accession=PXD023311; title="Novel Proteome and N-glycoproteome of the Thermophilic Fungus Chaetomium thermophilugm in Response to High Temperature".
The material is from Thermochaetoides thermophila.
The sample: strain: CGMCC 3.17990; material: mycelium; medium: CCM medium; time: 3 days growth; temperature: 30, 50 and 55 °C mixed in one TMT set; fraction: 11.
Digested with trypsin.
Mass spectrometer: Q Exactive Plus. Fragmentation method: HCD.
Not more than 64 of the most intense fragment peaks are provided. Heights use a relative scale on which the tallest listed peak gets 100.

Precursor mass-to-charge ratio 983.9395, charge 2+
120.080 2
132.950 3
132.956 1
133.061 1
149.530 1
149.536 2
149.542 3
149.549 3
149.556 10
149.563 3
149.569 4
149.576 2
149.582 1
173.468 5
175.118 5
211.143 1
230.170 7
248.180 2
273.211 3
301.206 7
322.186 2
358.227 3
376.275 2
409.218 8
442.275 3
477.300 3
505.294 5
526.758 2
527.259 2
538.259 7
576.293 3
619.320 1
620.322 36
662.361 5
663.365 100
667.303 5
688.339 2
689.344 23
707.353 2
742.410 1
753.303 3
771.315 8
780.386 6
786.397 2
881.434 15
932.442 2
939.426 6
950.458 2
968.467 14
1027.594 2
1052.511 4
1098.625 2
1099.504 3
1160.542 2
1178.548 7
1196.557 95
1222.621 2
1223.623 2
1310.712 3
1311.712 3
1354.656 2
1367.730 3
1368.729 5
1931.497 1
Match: [TMT6plex]-AGFDC[Trioxidation]PMSTLEESFR
Reliability: good
Calculated mass: 1965.8651 Da | Share of listed intensity explained: 51% | Cleavages seen: 14 of 14 | Neutral mass: 1965.864 Da
Explained peaks: imm. F = 120.080, y1 = 175.118, whole tag = 230.170, a1 = 273.211, b1 = 301.206, y2 = 322.186, b2 = 358.227, y3 = 409.218, a3 = 477.300, b3 = 505.294, y4 = 538.259, b4 = 620.322, y5 = 667.303, b5-H2O = 753.303, b5 = 771.315, y6 = 780.386, y7 = 881.434, y8-H2O = 950.458, y8 = 968.467, y9 = 1099.504, y10-H2O = 1178.548, y10 = 1196.557